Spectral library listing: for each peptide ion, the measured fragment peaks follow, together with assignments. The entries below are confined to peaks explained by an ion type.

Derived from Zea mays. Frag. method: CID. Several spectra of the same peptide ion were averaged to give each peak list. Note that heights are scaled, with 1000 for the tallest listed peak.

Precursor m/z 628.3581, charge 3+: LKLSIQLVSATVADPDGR
m/z:222.6097 intensity:68 assignment:y4(2+)
m/z:232.1366 intensity:140 assignment:y2
m/z:242.1096 intensity:36 assignment:int SAT-H2O
m/z:242.1841 intensity:46 assignment:b2
m/z:260.1199 intensity:46 assignment:int SAT
m/z:280.1241 intensity:42 assignment:y5(2+)
m/z:329.1808 intensity:46 assignment:int SIQ
m/z:342.2233 intensity:69 assignment:b6(2+)
m/z:347.1617 intensity:31 assignment:y3
m/z:355.2337 intensity:33 assignment:int IQL
m/z:355.2680 intensity:49 assignment:b3
m/z:398.7654 intensity:95 assignment:b7(2+)
m/z:415.7010 intensity:47 assignment:y8(2+)
m/z:427.1839 intensity:66 assignment:y4-NH3
m/z:442.3000 intensity:38 assignment:b4
m/z:444.2154 intensity:872 assignment:y4
m/z:448.2998 intensity:74 assignment:b8(2+)
m/z:482.8051 intensity:56 assignment:b9-H2O(2+)
m/z:485.7337 intensity:43 assignment:y10-H2O(2+)
m/z:491.8152 intensity:83 assignment:b9(2+)
m/z:559.2421 intensity:318 assignment:y5
m/z:568.8508 intensity:163 assignment:b11-H2O(2+)
m/z:577.8567 intensity:142 assignment:b11(2+)
m/z:618.3839 intensity:143 assignment:b12-H2O(2+)
m/z:622.3490 intensity:250 assignment:prec-H2O(3+)
m/z:630.2770 intensity:1000 assignment:y6
m/z:662.9060 intensity:59 assignment:b13(2+)
m/z:666.4189 intensity:58 assignment:b6-NH3
m/z:683.4376 intensity:186 assignment:b6
m/z:720.4178 intensity:55 assignment:b14(2+)
m/z:729.3454 intensity:354 assignment:y7
m/z:796.5211 intensity:222 assignment:b7
m/z:830.3915 intensity:347 assignment:y8
m/z:895.5887 intensity:113 assignment:b8
m/z:901.4278 intensity:88 assignment:y9
m/z:970.4543 intensity:34 assignment:y10-H2O
m/z:982.6236 intensity:40 assignment:b9
m/z:988.4577 intensity:192 assignment:y10
m/z:1053.6572 intensity:70 assignment:b10
m/z:1136.6877 intensity:52 assignment:b11-H2O
m/z:1154.7035 intensity:66 assignment:b11
How sure: 0.99

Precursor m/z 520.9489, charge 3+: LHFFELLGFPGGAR
m/z:360.1964 intensity:244 assignment:y4
m/z:398.2094 intensity:112 assignment:b3
m/z:457.2458 intensity:1000 assignment:y5
m/z:545.2830 intensity:150 assignment:b4
m/z:604.3108 intensity:78 assignment:y6
m/z:646.3289 intensity:98 assignment:a5
m/z:661.3343 intensity:460 assignment:y7
m/z:674.3176 intensity:565 assignment:b5
m/z:759.4082 intensity:68 assignment:a6
m/z:774.4127 intensity:97 assignment:y8
m/z:787.4070 intensity:502 assignment:b6
m/z:957.5068 intensity:208 assignment:b8
How sure: 0.99

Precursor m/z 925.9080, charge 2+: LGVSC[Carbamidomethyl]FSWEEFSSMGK
m/z:335.1671 intensity:226 assignment:y3
m/z:339.1961 intensity:206 assignment:b4-H2O
m/z:357.2050 intensity:283 assignment:b4
m/z:422.2012 intensity:347 assignment:y4
m/z:489.2409 intensity:135 assignment:a5
m/z:509.2296 intensity:784 assignment:y5
m/z:517.2369 intensity:456 assignment:b5
m/z:636.3062 intensity:364 assignment:a6
m/z:646.2863 intensity:162 assignment:b6-H2O
m/z:656.2978 intensity:720 assignment:y6
m/z:664.3043 intensity:522 assignment:b6
m/z:733.3224 intensity:177 assignment:b7-H2O
m/z:747.7932 intensity:157 assignment:y12(2+)
m/z:748.2941 intensity:161 assignment:y12(2+) iso1
m/z:751.3344 intensity:458 assignment:b7
m/z:785.3384 intensity:872 assignment:y7
m/z:791.3124 intensity:483 assignment:y13(2+)
m/z:840.8394 intensity:173 assignment:y14(2+)
m/z:841.3448 intensity:269 assignment:y14(2+) iso1
m/z:869.3551 intensity:220 assignment:y15(2+)
m/z:914.3810 intensity:1000 assignment:y8
m/z:916.8934 intensity:588 assignment:prec-H2O(2+)
m/z:937.4116 intensity:287 assignment:b8
m/z:1066.4482 intensity:225 assignment:b9
m/z:1100.4554 intensity:619 assignment:y9
m/z:1187.4886 intensity:865 assignment:y10
m/z:1195.4865 intensity:211 assignment:b10
m/z:1334.5590 intensity:361 assignment:y11
How sure: 0.99

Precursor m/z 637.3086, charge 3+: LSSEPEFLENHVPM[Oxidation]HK
m/z:374.1640 intensity:36 assignment:int PEF
m/z:399.1775 intensity:94 assignment:b4-H2O
m/z:464.2535 intensity:107 assignment:y4-CH4SO
m/z:528.2505 intensity:383 assignment:y4
m/z:627.3200 intensity:211 assignment:y5
m/z:631.2923 intensity:140 assignment:prec-H2O(3+)
m/z:634.3120 intensity:109 assignment:y10(2+)
m/z:683.3070 intensity:85 assignment:b12-NH3(2+)
m/z:715.3543 intensity:251 assignment:y12-CH4SO(2+)
m/z:715.8468 intensity:95 assignment:y12-CH4SO(2+) iso1
m/z:730.3210 intensity:67 assignment:int PEFLEN
m/z:738.3457 intensity:102 assignment:y12-H2O(2+)
m/z:747.3511 intensity:1000 assignment:y12(2+)
m/z:764.3796 intensity:75 assignment:y6
m/z:811.8758 intensity:123 assignment:y13(2+)
m/z:855.3888 intensity:495 assignment:y14(2+)
m/z:890.3951 intensity:84 assignment:y15-NH3(2+)
m/z:898.9038 intensity:433 assignment:y15(2+)
m/z:1120.5443 intensity:45 assignment:y9
How sure: 0.99

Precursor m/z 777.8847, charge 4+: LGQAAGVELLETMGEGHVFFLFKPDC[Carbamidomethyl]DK
m/z:271.1707 intensity:257 assignment:a3
m/z:299.1661 intensity:725 assignment:b3
m/z:370.2018 intensity:501 assignment:b4
m/z:399.2190 intensity:306 assignment:int GVEL
m/z:422.1634 intensity:227 assignment:y3
m/z:441.2372 intensity:685 assignment:b5
m/z:481.2285 intensity:183 assignment:b6-NH3
m/z:498.2587 intensity:184 assignment:b6
m/z:580.3022 intensity:217 assignment:b7-NH3
m/z:597.3260 intensity:226 assignment:b7
m/z:634.2394 intensity:819 assignment:y5
m/z:726.3660 intensity:617 assignment:b8
m/z:762.3309 intensity:336 assignment:y6
m/z:773.6198 intensity:248 assignment:prec-NH3(4+)
m/z:773.8689 intensity:243 assignment:prec-NH3(4+) iso1
m/z:774.1176 intensity:260 assignment:prec-NH3(4+) iso2
m/z:805.3797 intensity:317 assignment:y13(2+)
m/z:822.4288 intensity:166 assignment:b9-NH3
m/z:838.0536 intensity:286 assignment:y21(3+)
m/z:838.3888 intensity:611 assignment:b17-H2O(2+)
m/z:839.4499 intensity:518 assignment:b9
m/z:869.9075 intensity:141 assignment:y14(2+)
m/z:890.0812 intensity:350 assignment:y23(3+)
m/z:890.4163 intensity:627 assignment:y23(3+) iso1
m/z:898.4157 intensity:1000 assignment:y15(2+)
m/z:913.7651 intensity:272 assignment:y24(3+)
m/z:937.4434 intensity:474 assignment:y25(3+)
m/z:952.5223 intensity:186 assignment:b10
m/z:963.9276 intensity:481 assignment:y16(2+)
m/z:964.4344 intensity:717 assignment:y16(2+) iso1
m/z:1014.4551 intensity:748 assignment:y17(2+)
m/z:1070.4658 intensity:162 assignment:y18-NH3(2+)
m/z:1078.9783 intensity:993 assignment:y18(2+)
m/z:1135.5197 intensity:819 assignment:y19(2+)
m/z:1192.0612 intensity:202 assignment:y20(2+)
m/z:1192.5601 intensity:439 assignment:y20(2+) iso1
m/z:1256.5830 intensity:208 assignment:y21(2+)
m/z:1257.0822 intensity:486 assignment:y21(2+) iso1
How sure: 0.99